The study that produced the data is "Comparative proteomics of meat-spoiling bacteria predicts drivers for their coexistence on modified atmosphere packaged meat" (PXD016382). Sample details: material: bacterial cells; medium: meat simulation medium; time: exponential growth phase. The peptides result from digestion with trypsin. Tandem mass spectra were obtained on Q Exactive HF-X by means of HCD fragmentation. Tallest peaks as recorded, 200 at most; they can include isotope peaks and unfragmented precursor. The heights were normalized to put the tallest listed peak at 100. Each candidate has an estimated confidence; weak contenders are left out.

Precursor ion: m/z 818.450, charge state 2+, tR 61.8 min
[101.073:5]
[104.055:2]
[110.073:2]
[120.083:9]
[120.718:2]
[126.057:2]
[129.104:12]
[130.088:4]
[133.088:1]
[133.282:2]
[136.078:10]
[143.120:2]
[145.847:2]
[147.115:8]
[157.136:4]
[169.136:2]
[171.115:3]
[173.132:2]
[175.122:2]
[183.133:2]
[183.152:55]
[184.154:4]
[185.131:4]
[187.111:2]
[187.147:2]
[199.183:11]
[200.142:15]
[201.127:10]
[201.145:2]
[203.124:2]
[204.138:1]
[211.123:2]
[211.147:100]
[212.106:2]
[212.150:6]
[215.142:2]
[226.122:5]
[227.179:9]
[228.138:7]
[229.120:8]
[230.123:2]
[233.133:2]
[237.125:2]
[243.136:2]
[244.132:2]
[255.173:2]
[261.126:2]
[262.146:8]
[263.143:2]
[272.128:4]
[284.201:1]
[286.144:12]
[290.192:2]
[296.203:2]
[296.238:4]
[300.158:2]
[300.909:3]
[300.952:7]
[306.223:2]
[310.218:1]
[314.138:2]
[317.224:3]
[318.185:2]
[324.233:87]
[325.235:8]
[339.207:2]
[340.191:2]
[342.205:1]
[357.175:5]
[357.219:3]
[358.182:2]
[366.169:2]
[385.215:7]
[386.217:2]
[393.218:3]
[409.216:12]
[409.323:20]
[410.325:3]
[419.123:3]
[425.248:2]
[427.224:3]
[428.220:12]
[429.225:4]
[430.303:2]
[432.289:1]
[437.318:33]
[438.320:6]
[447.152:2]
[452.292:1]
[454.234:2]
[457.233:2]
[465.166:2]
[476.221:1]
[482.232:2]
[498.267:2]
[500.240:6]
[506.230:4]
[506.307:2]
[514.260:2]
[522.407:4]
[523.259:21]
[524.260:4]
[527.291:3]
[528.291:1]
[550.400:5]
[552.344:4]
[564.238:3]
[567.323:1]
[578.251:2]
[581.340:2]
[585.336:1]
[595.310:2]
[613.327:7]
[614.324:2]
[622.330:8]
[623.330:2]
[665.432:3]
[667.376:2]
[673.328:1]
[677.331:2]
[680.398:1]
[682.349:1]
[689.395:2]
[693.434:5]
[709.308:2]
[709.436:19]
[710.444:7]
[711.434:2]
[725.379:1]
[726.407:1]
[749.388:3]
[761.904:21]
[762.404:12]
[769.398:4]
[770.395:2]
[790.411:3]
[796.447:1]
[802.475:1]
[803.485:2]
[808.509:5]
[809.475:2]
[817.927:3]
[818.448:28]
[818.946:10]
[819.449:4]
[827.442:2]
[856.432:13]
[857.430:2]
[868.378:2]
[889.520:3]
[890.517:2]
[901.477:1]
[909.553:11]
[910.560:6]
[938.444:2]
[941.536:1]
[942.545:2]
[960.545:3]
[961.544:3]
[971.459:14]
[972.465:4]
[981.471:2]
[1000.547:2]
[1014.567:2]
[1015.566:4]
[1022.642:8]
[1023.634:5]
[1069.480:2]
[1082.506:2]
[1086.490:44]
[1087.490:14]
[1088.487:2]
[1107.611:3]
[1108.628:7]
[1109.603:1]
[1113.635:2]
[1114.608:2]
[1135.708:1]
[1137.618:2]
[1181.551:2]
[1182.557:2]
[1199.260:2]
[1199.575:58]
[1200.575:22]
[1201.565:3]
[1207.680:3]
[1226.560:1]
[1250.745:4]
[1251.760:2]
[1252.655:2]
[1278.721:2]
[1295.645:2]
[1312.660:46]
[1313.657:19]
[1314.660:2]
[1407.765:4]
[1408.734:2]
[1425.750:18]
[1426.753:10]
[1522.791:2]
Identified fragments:
mz,ion
120.083,imm F
129.104,y1-H2O
130.088,y1-NH3
147.115,y1
183.152,a2
184.154,a2 isotope
199.183,internal II-CO
201.127,internal ID-CO
211.147,b2
212.150,b2 isotope
227.179,internal II
229.120,internal ID
230.123,internal ID isotope
244.132,y2-H2O
262.146,y2
296.238,a3
306.223,b3-H2O
324.233,b3
325.235,b3 isotope
342.205,internal IID
409.216,y3
409.323,a4
410.325,a4 isotope
437.318,b4
438.320,b4 isotope
457.233,internal IIDD
465.166,internal DDSF
476.221,internal VNFD
506.230,y4-NH3
522.407,a5
523.259,y4
524.260,y4 isotope
550.400,b5
552.344,internal PIIID
622.330,y5
623.330,y5 isotope
665.432,b6
667.376,internal PIIIDD
761.904,y13++
762.404,y13++ isotope
769.398,y6
770.395,y6 isotope
818.448,precursor++
818.946,precursor++ isotope
819.449,precursor++ 2nd isotope
856.432,y7
857.430,y7 isotope
971.459,y8
972.465,y8 isotope
1014.567,b9
1086.490,y9
1087.490,y9 isotope
1088.487,y9 2nd isotope
1113.635,b10
1182.557,y10-NH3
1199.575,y10
1200.575,y10 isotope
1295.645,y11-NH3
1312.660,y11
1313.657,y11 isotope
1314.660,y11 2nd isotope
1425.750,y12
1426.753,y12 isotope
1522.791,y13
Suggested sequence: LPIIIDDSFVNFDK, probability 0.99
Mods: none
Chemical formula: C77H118N16O23
Intensity explained: 67%
Bond coverage: 13 of 13
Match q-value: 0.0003